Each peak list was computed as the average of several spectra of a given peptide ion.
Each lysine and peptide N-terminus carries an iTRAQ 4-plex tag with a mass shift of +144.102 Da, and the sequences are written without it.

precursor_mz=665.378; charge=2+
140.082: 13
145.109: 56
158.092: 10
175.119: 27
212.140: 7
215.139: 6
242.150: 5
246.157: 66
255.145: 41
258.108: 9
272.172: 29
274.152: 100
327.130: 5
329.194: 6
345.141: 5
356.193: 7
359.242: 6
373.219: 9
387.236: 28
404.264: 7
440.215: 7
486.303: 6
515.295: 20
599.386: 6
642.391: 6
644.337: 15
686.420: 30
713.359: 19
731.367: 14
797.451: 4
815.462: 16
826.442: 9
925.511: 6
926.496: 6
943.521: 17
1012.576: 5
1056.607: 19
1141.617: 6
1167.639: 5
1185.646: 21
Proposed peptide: EIQESLLTPR [very strong, 99%]
Matched intensity: 88%
Bonds covered: 9 of 9
Organism: Arabidopsis thaliana
Identified fragments:
| m/z | ion |
|---|---|
| 175.119 | y1+ |
| 272.172 | y2+ |
| 373.219 | y3+ |
| 486.303 | y4+ |
| 599.386 | y5+ |
| 686.420 | y6+ |
| 815.462 | y7+ |
| 943.521 | y8+ |
| 1056.607 | y9+ |
| 274.152 | b1+ |
| 387.236 | b2+ |
| 515.295 | b3+ |
| 644.337 | b4+ |
| 731.367 | b5+ |
| 158.092 | y1-NH3+ |
| 255.145 | y2-NH3+ |
| 356.193 | y3-NH3+ |
| 797.451 | y7-H2O+ |
| 925.511 | y8-H2O+ |
| 926.496 | y8-NH3+ |
| 713.359 | b5-H2O+ |
| 826.442 | b6-H2O+ |
| 246.157 | a1+ |
| 359.242 | a2+ |
| 215.139 | internal-LT |
| 242.150 | internal-IQ |
| 258.108 | internal-QE |
| 327.130 | internal-QES-H2O |
| 345.141 | internal-QES |
| 145.109 | whole tag |

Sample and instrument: Sample source (organism): Arabidopsis thaliana. Method used for fragmentation: HCD.